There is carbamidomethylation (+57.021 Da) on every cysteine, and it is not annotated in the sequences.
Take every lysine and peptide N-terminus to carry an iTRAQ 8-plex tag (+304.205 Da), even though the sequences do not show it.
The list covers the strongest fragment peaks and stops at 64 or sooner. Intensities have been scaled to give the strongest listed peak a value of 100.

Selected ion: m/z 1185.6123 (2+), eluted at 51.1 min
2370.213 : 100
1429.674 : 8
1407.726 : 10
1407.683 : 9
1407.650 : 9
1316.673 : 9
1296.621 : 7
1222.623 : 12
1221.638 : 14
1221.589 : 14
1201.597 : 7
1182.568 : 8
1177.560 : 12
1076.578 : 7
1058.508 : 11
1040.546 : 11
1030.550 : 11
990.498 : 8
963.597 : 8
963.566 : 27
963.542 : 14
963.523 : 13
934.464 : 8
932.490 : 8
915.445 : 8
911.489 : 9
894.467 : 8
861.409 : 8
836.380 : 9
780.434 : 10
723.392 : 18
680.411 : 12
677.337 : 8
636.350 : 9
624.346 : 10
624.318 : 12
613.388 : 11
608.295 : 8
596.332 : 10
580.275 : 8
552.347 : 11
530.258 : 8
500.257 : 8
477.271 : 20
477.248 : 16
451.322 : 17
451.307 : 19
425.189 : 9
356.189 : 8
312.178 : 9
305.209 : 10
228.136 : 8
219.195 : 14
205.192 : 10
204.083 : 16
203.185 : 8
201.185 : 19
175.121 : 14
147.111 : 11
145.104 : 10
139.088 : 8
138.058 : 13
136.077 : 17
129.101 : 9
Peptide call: GDFVTSFYWPWQTK
How sure: almost certain, 98%
Elemental formula: C101[13C]14H160N24[15N]2O28
Intensity explained: 34%
Matched peaks:
136.077 immonium Y
305.209 tag ion
451.322 y1+
596.332 a3+
624.318 b3+
680.411 y3+
723.392 b4+
911.489 b6+
963.566 y5+
1040.546 b7-H2O+
1221.589 b8+
1407.683 b9+
2370.213 precursor+

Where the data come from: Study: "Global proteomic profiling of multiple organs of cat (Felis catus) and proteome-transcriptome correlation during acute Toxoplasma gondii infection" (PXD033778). Species sampled: Felis catus. Sample details: time: 7 days post-infection. Proteins were digested with trypsin. The measurements were made on TripleTOF 5600.